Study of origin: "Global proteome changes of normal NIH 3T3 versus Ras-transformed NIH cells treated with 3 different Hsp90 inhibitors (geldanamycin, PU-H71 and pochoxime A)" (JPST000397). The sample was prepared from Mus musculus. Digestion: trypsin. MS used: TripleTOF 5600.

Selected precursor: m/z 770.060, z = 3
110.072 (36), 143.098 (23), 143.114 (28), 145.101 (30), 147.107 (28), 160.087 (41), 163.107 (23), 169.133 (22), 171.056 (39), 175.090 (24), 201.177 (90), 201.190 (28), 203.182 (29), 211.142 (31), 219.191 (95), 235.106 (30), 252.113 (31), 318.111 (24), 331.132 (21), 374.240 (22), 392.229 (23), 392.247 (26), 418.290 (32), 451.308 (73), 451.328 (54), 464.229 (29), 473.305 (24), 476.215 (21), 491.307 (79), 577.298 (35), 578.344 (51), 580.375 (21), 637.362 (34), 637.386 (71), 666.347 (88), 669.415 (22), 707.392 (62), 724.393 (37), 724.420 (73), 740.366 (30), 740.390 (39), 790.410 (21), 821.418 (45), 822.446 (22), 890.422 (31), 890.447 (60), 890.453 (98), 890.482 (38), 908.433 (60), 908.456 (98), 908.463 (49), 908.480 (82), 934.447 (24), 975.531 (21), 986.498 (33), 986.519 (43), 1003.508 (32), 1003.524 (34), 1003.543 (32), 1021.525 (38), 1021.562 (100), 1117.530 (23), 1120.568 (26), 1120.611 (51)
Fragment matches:
mz,ion
637.39,y3
724.42,y4
986.52,y6
1117.53,y7
392.25,b1
491.31,b2
578.34,b3
707.39,b4
821.42,b5
908.46,b6
1021.56,b7
1120.61,b8
473.31,b2-H2O
890.45,b6-H2O
1003.54,b7-H2O
318.11,AMD internal
Assignment: [iTRAQ8plex]-SVSENSLVAMDFSGEK[iTRAQ8plex]
Confidence: 99%
Modifications: an iTRAQ 8-plex tag on the N-terminus and an iTRAQ 8-plex tag on K16 | Chemical formula: C85[13C]14H162N24[15N]2O34S | Intensity explained: 32% | Backbone bonds with an ion: 12 of 15 | Source protein: Growth factor receptor-bound protein 14 (Grb14, Q9JLM9) | Location: 368-383 | Species: Mus musculus | Precursor neutral mass: 2307.158 Da